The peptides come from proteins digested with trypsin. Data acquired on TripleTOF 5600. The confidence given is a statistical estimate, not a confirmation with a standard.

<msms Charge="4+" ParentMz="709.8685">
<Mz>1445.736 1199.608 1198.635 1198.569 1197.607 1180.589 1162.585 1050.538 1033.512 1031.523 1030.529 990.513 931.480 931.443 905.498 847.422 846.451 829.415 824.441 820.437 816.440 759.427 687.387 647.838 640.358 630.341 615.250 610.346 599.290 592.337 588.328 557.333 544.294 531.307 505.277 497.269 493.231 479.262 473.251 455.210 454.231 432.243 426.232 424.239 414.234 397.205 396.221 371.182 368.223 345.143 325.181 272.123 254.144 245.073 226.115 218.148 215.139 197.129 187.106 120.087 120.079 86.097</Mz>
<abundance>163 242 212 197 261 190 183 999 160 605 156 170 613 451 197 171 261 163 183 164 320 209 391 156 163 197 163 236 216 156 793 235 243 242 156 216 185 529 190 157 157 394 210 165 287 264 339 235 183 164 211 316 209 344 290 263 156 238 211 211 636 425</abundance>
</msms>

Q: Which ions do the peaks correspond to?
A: y2 +AK at 218.148, y4 +DV at 432.243, y5 +V at 531.307, y6 +G at 588.328, y7 +V at 687.387, y8 +E at 816.440, y9 +D at 931.480, y10 +V at 1030.529, y17^2+ at 820.437, b5 at 557.333, b7 +TT at 759.427, b8 +S at 846.451, b9^2+ +F at 497.269, b10 +G at 1050.538, b11 +F at 1197.607, b12^2+ +P at 647.838, b17^2+ at 847.422, y4-18 at 414.234, b4-18 at 426.232, b6-18 at 640.358, b8-17 at 829.415, b10-17 at 1033.512, b11-17 at 1180.589, internal-PV at 197.129, internal-LT at 215.139, internal-DE at 245.073, internal-GVD at 272.123, internal-PVGAA at 396.221, imm. L/I at 86.097, imm. F at 120.079

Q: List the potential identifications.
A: KLDSLTTSFGFPVGAATLVDEVGVDVAK (99%)

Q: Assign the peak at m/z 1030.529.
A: Peak at m/z 1030.529, assigned y10: the last 10 residues (VDEVGVDVAK), charge 1+.